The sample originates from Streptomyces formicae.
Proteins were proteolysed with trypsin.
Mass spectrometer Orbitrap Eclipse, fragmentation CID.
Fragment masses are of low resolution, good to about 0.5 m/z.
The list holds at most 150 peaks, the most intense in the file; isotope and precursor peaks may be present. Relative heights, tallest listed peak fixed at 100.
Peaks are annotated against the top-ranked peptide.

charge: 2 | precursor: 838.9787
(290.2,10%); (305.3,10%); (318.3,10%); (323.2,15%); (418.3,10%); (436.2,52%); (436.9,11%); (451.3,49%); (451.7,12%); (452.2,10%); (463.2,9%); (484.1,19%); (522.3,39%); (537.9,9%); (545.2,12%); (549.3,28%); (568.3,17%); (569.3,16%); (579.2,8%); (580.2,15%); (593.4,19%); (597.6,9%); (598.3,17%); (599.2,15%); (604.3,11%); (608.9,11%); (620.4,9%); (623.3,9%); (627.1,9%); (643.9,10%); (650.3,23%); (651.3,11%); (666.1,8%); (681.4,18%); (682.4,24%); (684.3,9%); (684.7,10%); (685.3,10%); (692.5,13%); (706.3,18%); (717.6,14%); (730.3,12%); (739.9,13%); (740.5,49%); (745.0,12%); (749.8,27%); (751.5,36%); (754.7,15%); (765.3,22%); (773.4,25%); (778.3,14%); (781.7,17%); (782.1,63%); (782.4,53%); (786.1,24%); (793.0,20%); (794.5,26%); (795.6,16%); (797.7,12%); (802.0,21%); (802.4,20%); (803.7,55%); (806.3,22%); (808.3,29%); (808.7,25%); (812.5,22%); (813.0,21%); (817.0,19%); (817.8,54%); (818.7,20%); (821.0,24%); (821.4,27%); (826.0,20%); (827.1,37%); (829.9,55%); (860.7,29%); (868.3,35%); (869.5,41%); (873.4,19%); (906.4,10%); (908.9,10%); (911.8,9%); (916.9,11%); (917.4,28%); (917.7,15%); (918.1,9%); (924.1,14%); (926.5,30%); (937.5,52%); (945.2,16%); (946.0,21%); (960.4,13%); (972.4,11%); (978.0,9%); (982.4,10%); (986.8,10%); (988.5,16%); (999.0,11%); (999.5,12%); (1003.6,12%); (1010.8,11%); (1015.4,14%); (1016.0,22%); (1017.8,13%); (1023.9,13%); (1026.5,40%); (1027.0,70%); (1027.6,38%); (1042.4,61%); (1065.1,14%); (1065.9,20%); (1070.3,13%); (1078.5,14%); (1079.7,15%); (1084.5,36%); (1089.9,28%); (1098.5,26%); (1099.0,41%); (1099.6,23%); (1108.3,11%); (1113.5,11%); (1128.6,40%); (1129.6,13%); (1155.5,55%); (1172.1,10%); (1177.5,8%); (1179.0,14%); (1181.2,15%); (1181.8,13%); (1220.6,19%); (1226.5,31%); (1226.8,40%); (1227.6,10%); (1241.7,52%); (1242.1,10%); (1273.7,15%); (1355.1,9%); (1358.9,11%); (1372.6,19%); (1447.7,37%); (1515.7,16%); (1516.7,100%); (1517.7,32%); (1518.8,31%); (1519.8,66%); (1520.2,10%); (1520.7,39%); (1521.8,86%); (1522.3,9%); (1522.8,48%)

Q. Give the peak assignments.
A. 436.2 [b1], 451.3 [y1], 522.3 [y2], 549.3 [b2], 593.4 [y3], 650.3 [b3], 651.3 [b3 isotope], 740.5 [y4], 751.5 [b4], 829.9 [precursor-H2O++], 869.5 [y5], 926.5 [y6], 937.5 [b6], 1027.6 [y7], 1084.5 [b7], 1128.6 [y8], 1129.6 [y8 isotope], 1155.5 [b8], 1241.7 [y9]

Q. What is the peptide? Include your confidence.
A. (tmtpro)-MLTTGEFAAK(tmtpro) (high)

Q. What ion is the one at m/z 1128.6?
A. The peak at m/z 1128.6 is assigned to y8, which represents the last 8 residues (TTGEFAAK), charge 1+.

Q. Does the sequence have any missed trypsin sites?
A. No site was missed.